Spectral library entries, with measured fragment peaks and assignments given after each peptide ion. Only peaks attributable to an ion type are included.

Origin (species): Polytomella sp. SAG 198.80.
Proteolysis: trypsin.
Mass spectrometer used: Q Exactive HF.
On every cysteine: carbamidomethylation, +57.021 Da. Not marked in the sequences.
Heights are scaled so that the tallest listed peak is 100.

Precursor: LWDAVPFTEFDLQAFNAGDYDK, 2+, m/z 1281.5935
272.175 4 a2
286.139 8 internal DAV
300.171 7 b2
302.113 4 internal WD
346.176 3 internal PFT
373.150 12 internal WDA
415.197 31 b3
425.203 5 y3
458.239 4 a4
472.215 4 internal WDAV
475.219 4 internal PFTE
486.233 18 b4
557.305 6 a5
585.302 6 b5
597.250 7 y5
622.284 6 internal PFTEF
668.286 11 y6
737.315 16 internal PFTEFD
765.310 3 y7-NH3
782.330 18 y7
929.395 27 y8
1000.430 42 y9
1111.459 16 y10-NH3
1128.492 15 y10
1241.575 19 y11
1356.595 19 y12
1503.674 22 y13
1977.883 100 y17
Certainty: 99%

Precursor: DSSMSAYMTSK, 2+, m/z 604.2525
129.102 5 y1-H2O
136.076 4 imm Y
147.113 4 y1
175.071 6 a2
185.056 4 b2-H2O
234.145 5 y2
272.087 18 b3-H2O
322.140 8 internal SAY
335.192 20 y3
466.232 21 y4
611.284 5 y5-H2O
629.295 32 y5
700.334 27 y6
769.360 6 y7-H2O
787.364 100 y7
900.395 6 y8-H2O
918.407 28 y8
1005.429 10 y9
Certainty: 99%

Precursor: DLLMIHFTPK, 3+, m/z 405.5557
110.071 10 imm H
120.080 33 imm F
129.102 10 y1-H2O
147.112 11 y1
201.122 100 a2
244.164 23 y2
315.173 27 y5^2+
386.180 22 internal HFT
398.214 24 internal IHF
437.242 22 y7^2+
474.274 18 y4-H2O
492.280 25 y4
499.260 20 internal IHFT
629.331 78 y5
742.416 46 y6
Certainty: 99%